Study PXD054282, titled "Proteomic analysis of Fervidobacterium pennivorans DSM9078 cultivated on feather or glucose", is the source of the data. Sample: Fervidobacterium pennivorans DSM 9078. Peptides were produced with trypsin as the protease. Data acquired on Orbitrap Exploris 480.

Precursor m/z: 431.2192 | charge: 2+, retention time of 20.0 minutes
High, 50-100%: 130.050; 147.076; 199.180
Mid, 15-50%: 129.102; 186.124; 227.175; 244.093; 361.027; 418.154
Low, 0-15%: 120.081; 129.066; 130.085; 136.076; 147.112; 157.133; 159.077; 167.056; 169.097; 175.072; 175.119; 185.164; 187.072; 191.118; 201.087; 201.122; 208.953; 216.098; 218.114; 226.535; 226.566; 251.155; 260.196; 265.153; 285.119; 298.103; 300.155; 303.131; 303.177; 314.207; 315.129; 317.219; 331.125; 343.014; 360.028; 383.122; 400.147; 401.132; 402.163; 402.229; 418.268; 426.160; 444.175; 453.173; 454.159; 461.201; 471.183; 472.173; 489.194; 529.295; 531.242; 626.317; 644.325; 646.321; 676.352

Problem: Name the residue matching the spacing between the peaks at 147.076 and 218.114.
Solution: The distance between the peaks is 71.038, which fits the residue mass of alanine (A), 71.037.

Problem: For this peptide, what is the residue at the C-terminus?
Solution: It is glutamine (Q).

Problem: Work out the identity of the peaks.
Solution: y1 +Q 147.076; y2 +A 218.114; y4 +QD 461.201; b2 +II 227.175; b3 +S 314.207; b5 +SQ 529.295; b6 +D 644.325; y1-H2O 129.066; y1-NH3 130.050; y2-NH3 201.087; y3-H2O 315.129; y4-NH3 444.175; b6-H2O 626.317; a2 199.180; internal DA-CO 159.077; internal SS 175.072; internal DA 187.072; internal IS 201.122; internal SQ 216.098; internal QD 244.093; internal SSQ-H2O 285.119; internal SSQ 303.131; internal SQD 331.125; internal SQDA 402.163; internal SSQD 418.154

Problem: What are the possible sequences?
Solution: IISSQDAQ
Probability correct: 0.98

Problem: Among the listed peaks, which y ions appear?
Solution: y1, y2 and y4.

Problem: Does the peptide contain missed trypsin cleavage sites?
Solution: Zero missed sites.

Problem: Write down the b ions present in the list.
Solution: b2, b3, b5 and b6.